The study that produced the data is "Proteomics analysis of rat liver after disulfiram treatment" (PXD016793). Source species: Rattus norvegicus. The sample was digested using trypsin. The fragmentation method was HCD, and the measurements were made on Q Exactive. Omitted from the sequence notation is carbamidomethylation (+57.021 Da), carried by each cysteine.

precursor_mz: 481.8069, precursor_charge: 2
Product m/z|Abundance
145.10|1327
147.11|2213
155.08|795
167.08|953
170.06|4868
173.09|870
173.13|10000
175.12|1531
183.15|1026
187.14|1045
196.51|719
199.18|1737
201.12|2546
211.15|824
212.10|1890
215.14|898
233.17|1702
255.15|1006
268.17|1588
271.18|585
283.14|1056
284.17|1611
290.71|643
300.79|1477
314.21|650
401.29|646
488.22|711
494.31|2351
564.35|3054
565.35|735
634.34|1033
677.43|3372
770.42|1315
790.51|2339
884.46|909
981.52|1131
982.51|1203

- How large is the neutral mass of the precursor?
  961.599 Da = 2 × (m/z − 1.00728).

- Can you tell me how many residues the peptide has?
  8 residues long.

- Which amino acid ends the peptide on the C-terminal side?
  R = arginine.

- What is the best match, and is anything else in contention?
  ATLLYLLR (secure, 99%)

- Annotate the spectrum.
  {"a2": 145.10, "b2-H2O": 155.08, "b2": 173.09, "y1": 175.12, "b3-H2O": 268.17, "y2-NH3": 271.18, "y3": 401.29, "y4": 564.35, "y5": 677.43, "y6": 790.51}

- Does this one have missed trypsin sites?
  Missed cleavages: none.

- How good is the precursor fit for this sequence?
  Calculated m/z: 481.8053; error: +3.3 ppm.

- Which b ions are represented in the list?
  b2.